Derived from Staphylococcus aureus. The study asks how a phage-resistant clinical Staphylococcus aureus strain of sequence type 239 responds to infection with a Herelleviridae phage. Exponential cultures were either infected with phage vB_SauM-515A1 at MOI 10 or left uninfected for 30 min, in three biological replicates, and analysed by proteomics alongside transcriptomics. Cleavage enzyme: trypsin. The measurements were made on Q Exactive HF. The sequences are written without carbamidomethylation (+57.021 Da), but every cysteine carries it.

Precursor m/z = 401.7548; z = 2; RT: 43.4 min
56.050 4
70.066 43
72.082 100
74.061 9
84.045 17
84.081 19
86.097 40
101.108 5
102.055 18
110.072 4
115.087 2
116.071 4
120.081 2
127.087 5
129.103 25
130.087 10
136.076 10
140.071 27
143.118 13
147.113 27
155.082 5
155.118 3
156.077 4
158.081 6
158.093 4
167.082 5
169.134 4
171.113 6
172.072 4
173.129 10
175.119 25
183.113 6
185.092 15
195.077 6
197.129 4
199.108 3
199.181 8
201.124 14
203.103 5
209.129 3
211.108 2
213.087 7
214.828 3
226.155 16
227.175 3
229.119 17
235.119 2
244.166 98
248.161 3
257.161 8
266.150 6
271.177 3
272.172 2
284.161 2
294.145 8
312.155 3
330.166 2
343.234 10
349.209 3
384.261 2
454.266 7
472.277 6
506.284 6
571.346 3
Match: VAAIVTTK
Estimated probability: 90%
Close rivals: -
Formula: C36H67N9O11
Theoretical neutral mass: 801.4960 Da
Bond coverage: 4 of 7
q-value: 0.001
Neutral mass: 801.495 Da
Assignments: {"72.082": "imm(V)", "86.097": "imm(L/I)", "147.113": "y(1)", "129.103": "y(1)-H2O", "84.081": "imm(K-NH3)", "143.118": "a(2)", "130.087": "y(1)-NH3", "74.061": "imm(T)", "171.113": "b(2)", "101.108": "imm(K)", "248.161": "y(2)", "349.209": "y(3)"}